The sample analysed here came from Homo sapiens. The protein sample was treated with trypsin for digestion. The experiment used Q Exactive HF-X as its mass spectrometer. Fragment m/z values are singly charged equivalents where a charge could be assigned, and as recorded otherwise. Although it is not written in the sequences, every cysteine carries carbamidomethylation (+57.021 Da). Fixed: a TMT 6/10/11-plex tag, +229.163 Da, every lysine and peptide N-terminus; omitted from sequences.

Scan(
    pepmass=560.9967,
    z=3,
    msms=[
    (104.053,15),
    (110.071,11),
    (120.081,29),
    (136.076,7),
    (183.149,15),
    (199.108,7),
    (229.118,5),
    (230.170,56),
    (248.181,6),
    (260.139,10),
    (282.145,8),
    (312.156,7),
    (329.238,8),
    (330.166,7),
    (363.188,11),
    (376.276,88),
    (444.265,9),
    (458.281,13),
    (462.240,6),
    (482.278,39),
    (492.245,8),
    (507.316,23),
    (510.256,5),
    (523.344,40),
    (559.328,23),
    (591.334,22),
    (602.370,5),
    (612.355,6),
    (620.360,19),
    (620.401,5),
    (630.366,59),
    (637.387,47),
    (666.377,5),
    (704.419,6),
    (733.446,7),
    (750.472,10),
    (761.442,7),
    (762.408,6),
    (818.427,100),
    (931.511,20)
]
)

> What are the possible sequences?
VETAMGLLNFK (99%)

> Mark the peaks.
818.427 [b6] | 376.276 [y1] | 630.366 [b4] | 230.170 [cleaved tag] | 637.387 [y3] | 523.344 [y2] | 120.081 [immonium F] | 559.328 [b3] | 931.511 [b7] | 620.360 [y3-NH3] | 104.053 [immonium M] | 458.281 [b2] | 750.472 [y4] | 329.238 [b1] | 733.446 [y4-NH3] | 612.355 [y9²⁺] | 602.370 [a4]

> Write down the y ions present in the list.
y1, y2, y3, y4 and y9.

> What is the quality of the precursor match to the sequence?
The theoretical m/z is 560.9968, which gives an error of -0.2 ppm.

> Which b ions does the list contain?
b1, b2, b3, b4, b6 and b7.

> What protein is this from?
Citramalyl-CoA lyase, mitochondrial (CLYBL, Q8N0X4), residues 170 to 180.